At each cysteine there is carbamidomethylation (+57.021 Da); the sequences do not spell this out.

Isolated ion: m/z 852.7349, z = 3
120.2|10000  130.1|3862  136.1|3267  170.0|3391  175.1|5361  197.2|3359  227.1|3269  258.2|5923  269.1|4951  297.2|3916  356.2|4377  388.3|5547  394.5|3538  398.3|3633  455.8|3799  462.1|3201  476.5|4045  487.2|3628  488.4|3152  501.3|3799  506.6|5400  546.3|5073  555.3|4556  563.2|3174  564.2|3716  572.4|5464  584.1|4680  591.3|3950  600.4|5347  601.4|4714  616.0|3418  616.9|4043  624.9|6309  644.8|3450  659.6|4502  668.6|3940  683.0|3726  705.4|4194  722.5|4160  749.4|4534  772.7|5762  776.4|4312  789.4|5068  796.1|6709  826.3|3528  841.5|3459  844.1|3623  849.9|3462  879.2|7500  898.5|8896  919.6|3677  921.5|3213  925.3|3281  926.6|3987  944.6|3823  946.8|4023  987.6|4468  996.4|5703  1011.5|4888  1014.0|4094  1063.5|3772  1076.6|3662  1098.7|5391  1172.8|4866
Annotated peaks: 388.3 y3, 501.3 y4, 572.4 y5, 996.4 y9, 258.2 b2, 841.5 y8-H3PO4, 898.5 y9-H3PO4, 120.2 immonium F
Best match: QEAFLENEDLGNSLGS(ph)AEALLQK
Confidence in the match: confident, 98%
Not ruled out: none in contention
Mods: phosphorylation on S16 | Bond coverage: 5 of 22 | Taxon: Homo sapiens | Measured neutral mass: 2555.183 Da | Order not fixed by the main ion series: Q1-E2, A3-L14, G15-E18, L21-K23

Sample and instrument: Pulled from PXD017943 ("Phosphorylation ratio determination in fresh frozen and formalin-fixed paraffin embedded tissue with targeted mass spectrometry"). The sample comes from Homo sapiens. Recorded on Orbitrap Fusion Lumos. Fragment m/z values are accurate only to about 0.5.